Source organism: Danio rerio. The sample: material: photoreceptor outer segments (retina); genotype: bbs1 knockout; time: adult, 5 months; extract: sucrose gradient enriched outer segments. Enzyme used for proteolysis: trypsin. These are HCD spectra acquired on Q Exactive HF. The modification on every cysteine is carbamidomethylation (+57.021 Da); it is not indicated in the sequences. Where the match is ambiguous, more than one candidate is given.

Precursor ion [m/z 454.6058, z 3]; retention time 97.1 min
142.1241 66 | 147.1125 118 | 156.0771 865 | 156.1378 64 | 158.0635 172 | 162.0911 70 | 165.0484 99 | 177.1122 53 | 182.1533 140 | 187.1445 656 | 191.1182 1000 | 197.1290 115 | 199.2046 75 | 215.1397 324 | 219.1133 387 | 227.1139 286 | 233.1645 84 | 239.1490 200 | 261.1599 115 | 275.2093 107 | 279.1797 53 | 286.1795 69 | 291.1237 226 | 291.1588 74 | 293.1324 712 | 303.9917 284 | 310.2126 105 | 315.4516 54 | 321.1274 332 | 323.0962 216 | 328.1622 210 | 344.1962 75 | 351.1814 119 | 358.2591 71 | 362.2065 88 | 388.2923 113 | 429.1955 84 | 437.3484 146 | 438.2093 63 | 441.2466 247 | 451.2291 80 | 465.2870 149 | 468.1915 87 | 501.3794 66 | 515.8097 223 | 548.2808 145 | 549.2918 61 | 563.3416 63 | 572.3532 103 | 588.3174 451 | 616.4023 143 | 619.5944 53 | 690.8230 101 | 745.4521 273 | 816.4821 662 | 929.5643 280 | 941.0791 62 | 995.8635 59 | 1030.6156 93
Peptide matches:
1) AFLTLAEDILKK - confident
Calculated mass: 1360.7966 Da; Error: -0.8 ppm; Matched intensity: 35%; Backbone bonds with an ion: 10 of 11; Protein match: small monomeric GTPase (rab10, Q6DGV5); Protein positions: 162-173; Measured neutral mass: 1360.796 Da; Residues whose order the peaks leave open: A1-F2
Fragment assignments:
191.12  a2+
816.48  y7+
219.11  b2+
929.56  y8+
745.45  y6+
515.81  y9++
465.29  y8++
616.40  y5+
147.11  y1+
388.29  y3+
275.21  y2+
572.35  y10++
1030.62  y9+
362.21  internal FLT
429.20  internal LAED
344.20  internal FLT-H2O
501.38  y4+
563.34  y10-H2O++